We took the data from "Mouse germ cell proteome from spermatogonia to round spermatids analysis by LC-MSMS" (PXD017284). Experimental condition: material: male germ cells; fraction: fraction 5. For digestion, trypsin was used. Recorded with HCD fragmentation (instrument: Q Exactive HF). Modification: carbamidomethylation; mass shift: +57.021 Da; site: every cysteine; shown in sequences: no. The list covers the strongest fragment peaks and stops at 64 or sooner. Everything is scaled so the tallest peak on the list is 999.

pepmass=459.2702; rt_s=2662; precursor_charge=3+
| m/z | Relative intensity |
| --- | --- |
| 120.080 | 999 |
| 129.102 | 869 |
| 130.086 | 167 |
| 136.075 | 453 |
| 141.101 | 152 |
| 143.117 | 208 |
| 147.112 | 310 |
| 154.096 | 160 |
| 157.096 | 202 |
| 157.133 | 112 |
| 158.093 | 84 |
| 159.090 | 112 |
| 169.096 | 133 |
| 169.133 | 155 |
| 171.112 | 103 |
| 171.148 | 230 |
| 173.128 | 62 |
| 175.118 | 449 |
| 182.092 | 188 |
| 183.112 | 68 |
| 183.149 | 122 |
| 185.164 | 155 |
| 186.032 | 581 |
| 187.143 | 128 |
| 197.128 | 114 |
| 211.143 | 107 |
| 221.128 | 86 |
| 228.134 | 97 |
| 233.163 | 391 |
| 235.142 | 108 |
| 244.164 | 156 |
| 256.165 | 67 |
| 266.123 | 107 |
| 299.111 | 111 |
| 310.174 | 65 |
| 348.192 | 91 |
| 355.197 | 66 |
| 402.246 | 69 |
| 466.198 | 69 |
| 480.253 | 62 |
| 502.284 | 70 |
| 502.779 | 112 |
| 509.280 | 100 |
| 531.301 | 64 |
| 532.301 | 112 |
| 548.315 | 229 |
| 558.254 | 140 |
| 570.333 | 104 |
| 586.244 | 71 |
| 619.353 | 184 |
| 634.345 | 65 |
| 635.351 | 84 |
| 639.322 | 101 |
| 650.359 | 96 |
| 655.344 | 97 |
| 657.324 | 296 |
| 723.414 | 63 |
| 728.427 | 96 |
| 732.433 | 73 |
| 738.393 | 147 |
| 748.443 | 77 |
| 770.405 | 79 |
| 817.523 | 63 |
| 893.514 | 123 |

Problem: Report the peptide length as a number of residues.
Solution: Residues: 13.

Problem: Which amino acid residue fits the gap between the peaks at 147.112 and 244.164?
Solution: Peak-to-peak difference 97.052; matches proline (P), residue mass 97.053.

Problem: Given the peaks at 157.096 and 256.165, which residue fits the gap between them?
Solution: A residue mass of 99.068, that of valine (V), matches the observed gap of 99.069.

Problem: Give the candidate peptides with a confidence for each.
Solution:
1. GVVVQGLTLHQPK, probability 99%

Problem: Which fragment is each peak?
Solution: {"129.102": "a2", "130.086": "y1-NH3", "147.112": "y1", "157.096": "b2", "244.164": "y2", "256.165": "b3", "355.197": "y3-NH3", "480.253": "int. TLHQ", "502.284": "y9-H2O²⁺", "502.779": "y9-NH3²⁺", "509.280": "y4", "723.414": "y6", "893.514": "y8"}

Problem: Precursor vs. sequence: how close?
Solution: With a calculated m/z of 459.2734, the error comes to -6.9 ppm.

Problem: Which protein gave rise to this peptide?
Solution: Kinesin-like protein KIF18A (Kif18a, Q91WD7), residues 186 to 198.